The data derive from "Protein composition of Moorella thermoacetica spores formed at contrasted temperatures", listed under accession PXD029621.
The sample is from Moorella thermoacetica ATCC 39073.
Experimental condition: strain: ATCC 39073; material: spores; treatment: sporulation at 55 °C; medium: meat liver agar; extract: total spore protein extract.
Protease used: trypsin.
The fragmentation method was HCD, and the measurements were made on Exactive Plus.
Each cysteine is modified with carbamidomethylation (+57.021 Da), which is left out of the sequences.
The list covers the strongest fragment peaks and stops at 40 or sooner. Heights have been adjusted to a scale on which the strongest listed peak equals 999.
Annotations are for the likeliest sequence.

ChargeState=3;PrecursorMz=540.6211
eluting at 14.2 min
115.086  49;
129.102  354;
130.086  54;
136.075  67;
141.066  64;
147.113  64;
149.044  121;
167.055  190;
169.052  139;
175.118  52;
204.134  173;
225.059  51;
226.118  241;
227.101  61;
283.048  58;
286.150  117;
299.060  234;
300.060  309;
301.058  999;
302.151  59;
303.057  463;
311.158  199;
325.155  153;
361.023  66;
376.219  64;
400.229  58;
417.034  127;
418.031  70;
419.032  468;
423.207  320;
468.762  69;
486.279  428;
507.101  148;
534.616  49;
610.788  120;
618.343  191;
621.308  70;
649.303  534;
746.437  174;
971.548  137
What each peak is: y1-H2O at 129.10 | y1-NH3 at 130.09 | y1 at 147.11 | y2 at 204.13 | b2 at 286.15 | b5++ at 325.16 | y4 at 376.22 | b3 at 423.21 | y9++ at 486.28 | precursor-H2O+++ at 534.62 | y6 at 618.34 | a5 at 621.31 | b5 at 649.30 | y7 at 746.44 | y9 at 971.55
ID: ERHPEPQKELTAGK - 99%
Mods: none
Theoretical neutral mass: 1618.8427 Da
Precursor mass error: -0.8 ppm
Matched intensity: 39%
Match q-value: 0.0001
Precursor neutral mass: 1618.841 Da